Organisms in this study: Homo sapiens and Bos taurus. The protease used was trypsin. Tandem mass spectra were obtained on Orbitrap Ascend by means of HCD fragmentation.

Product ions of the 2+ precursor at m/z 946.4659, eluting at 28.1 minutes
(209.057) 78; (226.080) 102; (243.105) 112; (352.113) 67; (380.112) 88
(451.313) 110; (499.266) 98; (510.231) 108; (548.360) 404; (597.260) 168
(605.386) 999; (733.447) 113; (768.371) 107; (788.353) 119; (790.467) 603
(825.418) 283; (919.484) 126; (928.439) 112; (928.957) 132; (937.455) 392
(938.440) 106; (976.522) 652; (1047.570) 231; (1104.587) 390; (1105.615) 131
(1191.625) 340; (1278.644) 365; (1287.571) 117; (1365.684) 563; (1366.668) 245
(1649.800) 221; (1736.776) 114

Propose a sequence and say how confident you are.
NQGGGLSSSGAGEGQGPK(+304.21)
Estimated probability: 99%

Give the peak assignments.
ion	m/z
y3	605.386
y7	976.522
y5	790.467
y12	1365.684
y2	548.360
parent-H2O(2+)	937.455
y9	1104.587
y11	1278.644
y10	1191.625
y16(2+)	825.418
y8	1047.570
y16	1649.800
b7-NH3	597.260
b9	788.353
b15	1287.571
y4	733.447
b2	243.105
y1	451.313
b6-NH3	510.231
b2-NH3	226.080

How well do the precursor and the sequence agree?
The calculated m/z comes out at 946.4751, for an error of -9.7 ppm.